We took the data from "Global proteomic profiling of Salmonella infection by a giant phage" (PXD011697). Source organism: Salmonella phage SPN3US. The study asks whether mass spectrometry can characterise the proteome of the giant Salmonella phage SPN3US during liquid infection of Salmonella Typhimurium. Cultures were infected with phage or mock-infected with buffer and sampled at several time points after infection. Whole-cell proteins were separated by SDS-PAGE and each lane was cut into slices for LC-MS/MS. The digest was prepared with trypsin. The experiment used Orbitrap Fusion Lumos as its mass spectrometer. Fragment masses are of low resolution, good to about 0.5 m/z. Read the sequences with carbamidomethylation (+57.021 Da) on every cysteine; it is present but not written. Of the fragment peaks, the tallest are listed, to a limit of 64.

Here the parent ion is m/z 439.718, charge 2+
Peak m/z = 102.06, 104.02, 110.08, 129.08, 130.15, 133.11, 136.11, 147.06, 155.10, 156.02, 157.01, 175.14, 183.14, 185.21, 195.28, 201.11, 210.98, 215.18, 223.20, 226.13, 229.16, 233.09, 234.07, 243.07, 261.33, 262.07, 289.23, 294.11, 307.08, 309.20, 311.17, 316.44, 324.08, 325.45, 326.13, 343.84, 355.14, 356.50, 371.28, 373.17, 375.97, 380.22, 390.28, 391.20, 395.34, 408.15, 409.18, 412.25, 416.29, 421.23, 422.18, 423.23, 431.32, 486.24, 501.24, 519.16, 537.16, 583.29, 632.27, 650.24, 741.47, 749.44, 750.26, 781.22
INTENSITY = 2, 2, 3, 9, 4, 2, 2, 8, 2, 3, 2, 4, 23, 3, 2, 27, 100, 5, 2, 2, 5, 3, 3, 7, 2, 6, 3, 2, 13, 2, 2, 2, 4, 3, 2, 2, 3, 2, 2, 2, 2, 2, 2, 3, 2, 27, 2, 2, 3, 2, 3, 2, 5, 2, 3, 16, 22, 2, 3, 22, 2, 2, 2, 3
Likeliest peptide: EVLETCK, firm
Formula: C36H63N9O14S
Monoisotopic mass: 877.4215 Da
Order not fixed by the main ion series: E1-V2
Explained peaks: 129.08: y1-H2O+ | 147.06: y1+ | 201.11: a2+ | 210.98: b2-H2O+ | 229.16: b2+ | 307.08: y2+ | 324.08: b3-H2O+ | 391.20: y3-NH3+ | 408.15: y3+ | 409.18: y3+ isotope | 519.16: y4-H2O+ | 537.16: y4+ | 632.27: y5-H2O+ | 650.24: y5+